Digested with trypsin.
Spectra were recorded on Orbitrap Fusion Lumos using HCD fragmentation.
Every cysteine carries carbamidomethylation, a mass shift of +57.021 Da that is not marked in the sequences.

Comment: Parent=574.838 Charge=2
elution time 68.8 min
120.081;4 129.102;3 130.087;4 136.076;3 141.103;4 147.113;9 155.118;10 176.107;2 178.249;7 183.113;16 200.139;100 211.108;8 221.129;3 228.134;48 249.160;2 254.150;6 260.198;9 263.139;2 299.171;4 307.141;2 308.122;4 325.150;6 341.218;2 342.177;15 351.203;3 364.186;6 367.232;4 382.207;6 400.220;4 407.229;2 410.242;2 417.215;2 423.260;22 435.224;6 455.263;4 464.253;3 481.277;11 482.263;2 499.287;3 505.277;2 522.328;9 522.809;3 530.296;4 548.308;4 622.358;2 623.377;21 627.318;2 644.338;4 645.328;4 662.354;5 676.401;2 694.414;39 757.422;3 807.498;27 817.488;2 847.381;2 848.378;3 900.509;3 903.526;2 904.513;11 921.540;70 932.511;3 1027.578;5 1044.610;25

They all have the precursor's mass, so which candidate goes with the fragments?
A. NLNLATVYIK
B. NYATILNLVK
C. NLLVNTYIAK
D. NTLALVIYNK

NLNLATVYIK, option A. Matched b and y ions: 11 for A, 1 for B, 4 for C and 2 for D.

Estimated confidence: confident, 99%
Annotation:
* 200.139 = a2
* 921.540 = y8
* 228.134 = b2
* 694.414 = y6
* 807.498 = y7
* 423.260 = y3
* 623.377 = y5
* 342.177 = b3
* 904.513 = y8-NH3
* 260.198 = y2
* 147.113 = y1
* 522.328 = y4
* 211.108 = b2-NH3
* 325.150 = b3-NH3
* 435.224 = internal-ATVY
* 364.186 = internal-TVY
* 130.087 = y1-NH3
* 299.171 = internal-NLA
* 455.263 = b4
* 400.220 = internal-NLAT
* 136.076 = Imm-Y
* 129.102 = y1-H2O
* 676.401 = y6-H2O
* 263.139 = internal-VY
* 903.526 = y8-H2O
* 341.218 = internal-LNL